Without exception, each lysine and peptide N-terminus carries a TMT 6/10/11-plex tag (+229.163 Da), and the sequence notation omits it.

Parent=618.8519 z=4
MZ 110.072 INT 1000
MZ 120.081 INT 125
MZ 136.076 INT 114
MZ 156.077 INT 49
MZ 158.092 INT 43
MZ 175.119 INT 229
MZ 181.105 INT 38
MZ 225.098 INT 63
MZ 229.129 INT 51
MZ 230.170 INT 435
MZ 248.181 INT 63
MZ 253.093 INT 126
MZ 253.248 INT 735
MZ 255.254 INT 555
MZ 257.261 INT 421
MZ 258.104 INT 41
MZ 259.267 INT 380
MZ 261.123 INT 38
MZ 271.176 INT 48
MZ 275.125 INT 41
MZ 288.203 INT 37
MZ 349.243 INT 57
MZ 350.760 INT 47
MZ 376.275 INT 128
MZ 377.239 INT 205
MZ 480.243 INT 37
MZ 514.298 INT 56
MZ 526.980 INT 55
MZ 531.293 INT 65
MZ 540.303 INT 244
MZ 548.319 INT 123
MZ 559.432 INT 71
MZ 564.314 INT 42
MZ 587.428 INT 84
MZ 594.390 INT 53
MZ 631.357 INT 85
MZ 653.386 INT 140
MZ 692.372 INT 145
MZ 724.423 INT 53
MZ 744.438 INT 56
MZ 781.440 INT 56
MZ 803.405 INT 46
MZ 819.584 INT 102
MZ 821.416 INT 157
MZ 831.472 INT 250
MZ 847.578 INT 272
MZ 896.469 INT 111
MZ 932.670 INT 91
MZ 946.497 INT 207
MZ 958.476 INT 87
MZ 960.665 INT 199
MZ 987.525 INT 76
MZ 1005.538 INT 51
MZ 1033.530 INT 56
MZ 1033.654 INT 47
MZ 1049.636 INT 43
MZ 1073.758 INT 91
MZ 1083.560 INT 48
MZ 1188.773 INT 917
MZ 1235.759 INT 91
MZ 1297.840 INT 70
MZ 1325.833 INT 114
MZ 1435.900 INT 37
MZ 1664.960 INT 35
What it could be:
1. KLFLLDHHDSIM[Oxidation]PYLR, moderate
2. KLFILDHHDSLM[Oxidation]PYLR, very weak
Identified fragments (best match):
- 110.07: Imm-H
- 1188.77: b6+
- 230.17: cleaved tag
- 847.58: b3+
- 831.47: y7-CH4SO+
- 175.12: y1+
- 946.50: y8-CH4SO+
- 960.67: b4+
- 120.08: Imm-F
- 548.32: y4+
- 1325.83: b7+
- 136.08: Imm-Y
- 819.58: a3+
- 1073.76: b5+
- 932.67: a4+
- 631.36: y5-CH4SO+
- 587.43: b1+
- 559.43: a1+
- 1297.84: a7+
- 531.29: y4-NH3+
- 744.44: y6-CH4SO+
- 271.18: y2-NH3+
- 1083.56: y9-CH4SO+
- 350.76: b2++
- 158.09: y1-NH3+
- 288.20: y2+
- 1664.96: b10+

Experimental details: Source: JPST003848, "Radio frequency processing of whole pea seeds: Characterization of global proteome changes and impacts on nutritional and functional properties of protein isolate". The sample comes from Lathyrus oleraceus subsp. oleraceus. Sample details: material: seed protein isolate. The digesting enzyme was trypsin. The instrument was Q Exactive.